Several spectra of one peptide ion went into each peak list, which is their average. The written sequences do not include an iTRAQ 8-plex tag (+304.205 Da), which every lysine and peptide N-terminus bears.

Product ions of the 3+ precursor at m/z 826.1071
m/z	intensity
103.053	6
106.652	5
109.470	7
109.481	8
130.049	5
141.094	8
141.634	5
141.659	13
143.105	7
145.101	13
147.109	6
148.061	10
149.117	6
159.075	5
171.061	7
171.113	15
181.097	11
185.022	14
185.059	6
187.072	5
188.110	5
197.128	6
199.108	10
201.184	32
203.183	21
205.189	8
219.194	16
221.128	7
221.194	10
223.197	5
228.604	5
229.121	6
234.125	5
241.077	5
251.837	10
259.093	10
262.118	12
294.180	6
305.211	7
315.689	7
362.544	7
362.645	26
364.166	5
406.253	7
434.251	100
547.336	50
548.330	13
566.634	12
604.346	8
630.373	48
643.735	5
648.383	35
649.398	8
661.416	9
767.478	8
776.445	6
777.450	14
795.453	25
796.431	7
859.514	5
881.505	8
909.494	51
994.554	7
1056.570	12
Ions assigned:
m/z 148.06: y1
m/z 994.55: y6
m/z 434.25: b1
m/z 547.34: b2
m/z 648.38: b3
m/z 795.45: b4
m/z 909.49: b5
m/z 1056.57: b6
m/z 130.05: y1-H2O
m/z 259.09: y2-H2O
m/z 630.37: b3-H2O
m/z 777.45: b4-H2O
m/z 406.25: a1
m/z 881.51: a5
m/z 159.08: internal GQ[+0.9840]-CO
m/z 171.11: internal PT-CO
m/z 181.10: internal PT-H2O
m/z 187.07: internal GQ[+0.9840]
m/z 199.11: internal PT
m/z 229.12: internal ID
m/z 234.13: internal FN-CO
m/z 262.12: internal FN
m/z 548.33: internal DK
m/z 661.42: internal IDK
m/z 776.45: internal DKLD
m/z 859.51: internal PTIDK
m/z 305.21: tag ion
m/z 649.40: b3 M+1
Possible sequences:
* EITFNFPTIDKLDGQ[+0.9840]E, probability 0.99
Theoretical neutral mass: 2475.2994 Da
Share of listed intensity explained: 60%
Bonds covered: 8 of 15
Protein's organism: Arabidopsis thaliana

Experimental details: The sample derives from Arabidopsis thaliana. Fragmentation: HCD.